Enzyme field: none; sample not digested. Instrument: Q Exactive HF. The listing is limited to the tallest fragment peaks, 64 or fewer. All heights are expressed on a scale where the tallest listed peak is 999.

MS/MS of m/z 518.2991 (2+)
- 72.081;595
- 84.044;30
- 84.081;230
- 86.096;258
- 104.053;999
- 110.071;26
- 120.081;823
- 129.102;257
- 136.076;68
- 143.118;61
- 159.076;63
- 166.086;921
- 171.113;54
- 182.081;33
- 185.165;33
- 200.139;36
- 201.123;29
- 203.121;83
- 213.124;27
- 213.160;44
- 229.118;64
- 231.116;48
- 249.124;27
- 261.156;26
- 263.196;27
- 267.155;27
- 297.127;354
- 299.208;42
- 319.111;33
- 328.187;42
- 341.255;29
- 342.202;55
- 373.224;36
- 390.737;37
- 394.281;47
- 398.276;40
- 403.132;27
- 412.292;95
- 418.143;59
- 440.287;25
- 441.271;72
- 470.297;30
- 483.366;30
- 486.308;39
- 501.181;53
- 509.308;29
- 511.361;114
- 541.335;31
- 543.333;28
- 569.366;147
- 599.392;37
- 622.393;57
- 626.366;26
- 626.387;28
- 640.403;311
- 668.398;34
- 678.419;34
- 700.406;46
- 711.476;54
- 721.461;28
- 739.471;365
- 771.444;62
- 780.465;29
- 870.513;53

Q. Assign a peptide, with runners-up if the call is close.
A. VAKLVEVMF
Conf.: 99%

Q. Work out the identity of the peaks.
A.
72.08 → imm V
84.04 → imm E-H2O
84.08 → imm K-NH3
86.10 → imm L/I
104.05 → imm M
120.08 → imm F
143.12 → a2
166.09 → y1
171.11 → b2
185.17 → int. LV-CO
200.14 → int. AK
201.12 → int. VE-CO
203.12 → int. VM-CO
213.16 → int. LV
229.12 → int. VE
231.12 → int. VM
297.13 → y2
299.21 → b3
328.19 → int. VEV
341.26 → int. KLV
342.20 → int. LVE
394.28 → b4-H2O
412.29 → b4
441.27 → int. LVEV
470.30 → int. KLVE
483.37 → a5
511.36 → b5
622.39 → b6-H2O
640.40 → b6
711.48 → a7
721.46 → b7-H2O
739.47 → b7
870.51 → b8

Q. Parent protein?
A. Ubiquitin conjugation factor E4 B (UBE4B, O95155, Homo sapiens), residues 931 to 939.

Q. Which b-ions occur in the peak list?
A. b2, b3, b4, b5, b6, b7 and b8.